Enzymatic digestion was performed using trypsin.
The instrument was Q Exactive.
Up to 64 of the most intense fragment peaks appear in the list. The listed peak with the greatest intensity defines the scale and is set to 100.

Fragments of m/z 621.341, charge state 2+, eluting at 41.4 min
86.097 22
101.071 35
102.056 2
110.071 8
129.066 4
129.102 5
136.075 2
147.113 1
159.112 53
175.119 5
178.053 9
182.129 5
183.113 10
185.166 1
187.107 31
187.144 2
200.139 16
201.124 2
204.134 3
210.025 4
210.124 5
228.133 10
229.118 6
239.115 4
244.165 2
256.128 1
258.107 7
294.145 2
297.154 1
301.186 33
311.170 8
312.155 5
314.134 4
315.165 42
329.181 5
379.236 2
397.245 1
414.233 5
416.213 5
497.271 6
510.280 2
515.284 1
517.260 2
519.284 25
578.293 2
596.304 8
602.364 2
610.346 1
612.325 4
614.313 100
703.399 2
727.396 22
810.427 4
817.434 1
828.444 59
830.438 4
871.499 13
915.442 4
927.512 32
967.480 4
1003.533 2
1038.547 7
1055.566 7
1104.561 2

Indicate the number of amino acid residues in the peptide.
A total of 12 residues.

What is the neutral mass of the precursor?
It comes to 1240.667 Da, via (m/z − 1.00728) × 2.

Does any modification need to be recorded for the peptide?
No, nothing to report.

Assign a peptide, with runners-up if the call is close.
  SVQVTIPTDGPK: very strong, 99%

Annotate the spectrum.
86.097 -> imm L/I, 101.071 -> imm Q, 129.102 -> y1-H2O, 147.113 -> y1, 159.112 -> a2, 183.113 -> int(VT-H2O), 187.107 -> b2, 200.139 -> int(VQ-CO), 201.124 -> int(VT), 228.133 -> int(VQ), 244.165 -> y2, 297.154 -> b3-H2O, 301.186 -> y3, 311.170 -> int(QVT-H2O), 314.134 -> int(PTD), 315.165 -> b3, 329.181 -> int(QVT), 414.233 -> b4, 416.213 -> y4, 497.271 -> b5-H2O, 515.284 -> b5, 517.260 -> y5, 519.284 -> y10-H2O++, 596.304 -> y6-H2O, 614.313 -> y6, 727.396 -> y7, 810.427 -> y8-H2O, 828.444 -> y8, 927.512 -> y9, 1038.547 -> y10-NH3, 1055.566 -> y10

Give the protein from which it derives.
Uncharacterized protein (RAM_06030, A0A9R0NSA1), residues 168 to 179.

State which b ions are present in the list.
b2, b3, b4 and b5.

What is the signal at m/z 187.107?
Peak at m/z 187.107, assigned b2: the first 2 residues (SV), charge 1+.